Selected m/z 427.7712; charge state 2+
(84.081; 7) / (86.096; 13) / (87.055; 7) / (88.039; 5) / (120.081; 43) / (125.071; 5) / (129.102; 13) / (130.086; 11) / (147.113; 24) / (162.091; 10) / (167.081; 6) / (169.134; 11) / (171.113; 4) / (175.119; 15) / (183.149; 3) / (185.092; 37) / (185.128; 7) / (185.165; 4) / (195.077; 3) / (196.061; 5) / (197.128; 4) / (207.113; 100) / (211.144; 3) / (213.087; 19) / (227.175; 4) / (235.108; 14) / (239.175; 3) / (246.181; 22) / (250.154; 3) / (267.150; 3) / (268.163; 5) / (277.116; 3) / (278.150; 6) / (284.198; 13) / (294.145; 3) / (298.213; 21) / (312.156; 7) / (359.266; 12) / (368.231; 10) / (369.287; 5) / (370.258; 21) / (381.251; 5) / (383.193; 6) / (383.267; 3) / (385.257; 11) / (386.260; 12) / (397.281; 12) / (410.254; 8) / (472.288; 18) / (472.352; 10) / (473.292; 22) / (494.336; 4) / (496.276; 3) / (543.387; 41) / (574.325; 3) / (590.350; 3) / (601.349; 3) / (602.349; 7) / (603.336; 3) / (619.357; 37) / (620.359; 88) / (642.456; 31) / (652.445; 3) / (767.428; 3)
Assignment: DPVALLVK
P(correct): 0.99
Backbone bonds with an ion: 7 of 7 | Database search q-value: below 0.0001 | Protein match: Rhoptry neck protein 2 (RON2, B6KV60) | Species: Toxoplasma gondii | Order taken from the database: none
Assigned peaks:
y_5 543.387
a_2 185.092
y_6 642.456
y_1 147.113
y_2 246.181
y_7^2 370.258
internal-ALL 298.213
b_2 213.087
immonium L/I 86.096
internal-VAL 284.198
y_1-H2O 129.102
internal-VALL 397.281
y_3 359.266
y_1-NH3 130.086
y_4 472.352
b_3 312.156
immonium K-NH3 84.081
b_4 383.193
internal-PVAL 381.251
a_1 88.039
internal-PVALL 494.336
b_5 496.276
b_2-H2O 195.077
b_3-H2O 294.145

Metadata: The sample originates from Toxoplasma gondii ME49. Recorded for this sample: strain: ME49; extract: in-gel tryptic digest. The peptides come from proteins digested with trypsin. Run on Orbitrap Eclipse.